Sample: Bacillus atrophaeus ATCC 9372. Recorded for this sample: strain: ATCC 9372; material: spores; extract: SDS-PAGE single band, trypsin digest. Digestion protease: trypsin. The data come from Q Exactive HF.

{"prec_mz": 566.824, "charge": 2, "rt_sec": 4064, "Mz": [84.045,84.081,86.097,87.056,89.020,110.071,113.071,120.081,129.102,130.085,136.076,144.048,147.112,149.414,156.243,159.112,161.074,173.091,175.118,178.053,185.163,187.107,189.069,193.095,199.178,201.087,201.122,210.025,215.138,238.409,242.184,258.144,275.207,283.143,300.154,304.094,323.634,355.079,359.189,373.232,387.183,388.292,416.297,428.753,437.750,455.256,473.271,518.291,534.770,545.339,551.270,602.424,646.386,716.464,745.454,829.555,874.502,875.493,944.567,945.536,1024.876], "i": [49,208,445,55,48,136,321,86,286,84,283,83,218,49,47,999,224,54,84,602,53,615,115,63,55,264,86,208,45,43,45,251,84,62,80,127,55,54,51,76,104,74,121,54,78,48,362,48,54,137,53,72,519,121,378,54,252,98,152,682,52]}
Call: GMDLNTIIKK
Est. probability: 0.99
Calculated monoisotopic mass: 1131.6322 Da
Matched intensity: 22%
Bonds covered: 7 of 9
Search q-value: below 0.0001
Species: Bacillus atrophaeus
Neutral mass: 1131.633 Da
Residues whose order the peaks leave open: G1-M2, T6-I7
Fragment assignments: 147.112 is y1; 275.207 is y2; 388.292 is y3; 602.424 is y5; 716.464 is y6; 829.555 is y7; 944.567 is y8; 189.069 is b2; 304.094 is b3; 129.102 is y1-H2O; 130.085 is y1-NH3; 161.074 is a2; 84.081 is immonium K-NH3; 86.097 is immonium L/I; 87.056 is immonium N